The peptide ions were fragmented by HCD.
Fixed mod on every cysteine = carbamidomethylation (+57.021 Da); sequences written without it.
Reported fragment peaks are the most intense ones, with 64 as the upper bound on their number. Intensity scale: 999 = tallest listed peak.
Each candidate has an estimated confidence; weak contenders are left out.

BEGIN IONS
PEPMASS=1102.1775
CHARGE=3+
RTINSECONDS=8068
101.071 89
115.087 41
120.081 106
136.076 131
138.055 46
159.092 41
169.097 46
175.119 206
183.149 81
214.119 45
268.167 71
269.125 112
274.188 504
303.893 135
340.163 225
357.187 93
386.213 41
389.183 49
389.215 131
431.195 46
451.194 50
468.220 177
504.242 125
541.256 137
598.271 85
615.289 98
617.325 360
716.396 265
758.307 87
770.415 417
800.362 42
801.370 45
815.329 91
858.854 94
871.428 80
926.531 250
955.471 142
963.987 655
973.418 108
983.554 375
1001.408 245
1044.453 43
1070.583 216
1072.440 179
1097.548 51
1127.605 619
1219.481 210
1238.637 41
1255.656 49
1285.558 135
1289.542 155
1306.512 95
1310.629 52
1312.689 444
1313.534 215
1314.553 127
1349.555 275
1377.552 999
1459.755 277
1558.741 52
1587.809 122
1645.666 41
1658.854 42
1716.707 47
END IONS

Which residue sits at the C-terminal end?
R, arginine.

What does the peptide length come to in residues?
Peptide length = 31 residues.

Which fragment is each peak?
175.12 y1, 274.19 y2, 389.22 y3, 504.24 y4, 617.33 y5, 716.40 y6, 926.53 y8, 983.55 y9, 1070.58 y10, 1127.61 y11, 1255.66 y12, 1312.69 y13, 1459.76 y14, 1587.81 y15, 1658.85 y16, 963.99 y19(2+), 1238.64 y12-17, 955.47 y19-17(2+), 541.26 b4-17, 758.31 b6-17, 815.33 b7-17, 1001.41 b8-17, 1072.44 b9-17, 1289.54 b11-18, 169.10 int. AP, 268.17 int. GPI, 269.13 int. PGN, 340.16 int. APGN, 468.22 int. PGNAQ, 615.29 int. PGNAQF, 101.07 imm. Q, 120.08 imm. F, 159.09 imm. W

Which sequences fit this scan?
CRQLGCGWAMSAPGNAQFGQGSGPIVLDDVR
Confidence in the match: very likely, 90%
Other possibilities: none found

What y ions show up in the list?
y1, y2, y3, y4, y5, y6, y8, y9, y10, y11, y12, y13, y14, y15, y16 and y19.